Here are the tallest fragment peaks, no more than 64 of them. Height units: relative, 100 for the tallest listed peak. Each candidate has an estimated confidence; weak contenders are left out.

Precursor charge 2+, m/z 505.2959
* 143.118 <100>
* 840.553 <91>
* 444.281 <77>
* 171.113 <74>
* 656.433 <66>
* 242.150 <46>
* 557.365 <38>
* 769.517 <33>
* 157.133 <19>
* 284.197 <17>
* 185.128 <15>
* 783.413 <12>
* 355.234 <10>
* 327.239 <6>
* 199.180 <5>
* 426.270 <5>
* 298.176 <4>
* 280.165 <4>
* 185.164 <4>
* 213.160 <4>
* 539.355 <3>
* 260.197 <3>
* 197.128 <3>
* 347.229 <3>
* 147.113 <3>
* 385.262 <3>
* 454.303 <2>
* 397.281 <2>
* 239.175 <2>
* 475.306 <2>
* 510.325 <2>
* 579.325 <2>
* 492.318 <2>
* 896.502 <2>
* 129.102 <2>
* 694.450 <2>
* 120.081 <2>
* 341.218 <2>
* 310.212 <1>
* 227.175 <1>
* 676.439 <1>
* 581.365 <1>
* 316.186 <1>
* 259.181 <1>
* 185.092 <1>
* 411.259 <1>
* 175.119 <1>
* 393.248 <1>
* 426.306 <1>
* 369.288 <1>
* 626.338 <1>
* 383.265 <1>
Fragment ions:
175.119,y1 +R
579.325,y5
783.413,y7 +GF
896.502,y8 +L
227.175,b2 +LL
284.197,b3 +G
199.180,a2
120.081,Imm-F
Leading candidate: LLGFAAVYR
Confidence in the match: 0.90
Mods: none | Molecular formula: C49H76N12O11 | Bonds covered: 5 of 8 | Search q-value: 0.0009 | Neutral mass: 1008.577 Da | Order not shown by the fragments: A5-Y8

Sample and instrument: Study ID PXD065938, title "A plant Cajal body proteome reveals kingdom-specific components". Source species: Nicotiana benthamiana. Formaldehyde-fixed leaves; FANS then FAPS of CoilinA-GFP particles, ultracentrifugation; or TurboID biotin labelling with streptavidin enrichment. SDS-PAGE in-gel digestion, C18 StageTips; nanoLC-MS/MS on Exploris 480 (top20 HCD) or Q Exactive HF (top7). Recorded for this sample: material: leaf nuclear fractions and isolated Cajal bodies; extract: fluorescence-activated sorted nuclei and particles, crosslink reversed; method: label-free, Orbitrap Exploris 480, top20 HCD; pooled peak list. Protease for the digest: trypsin. Fragments with a clear isotope pattern were recalculated as singly charged ions.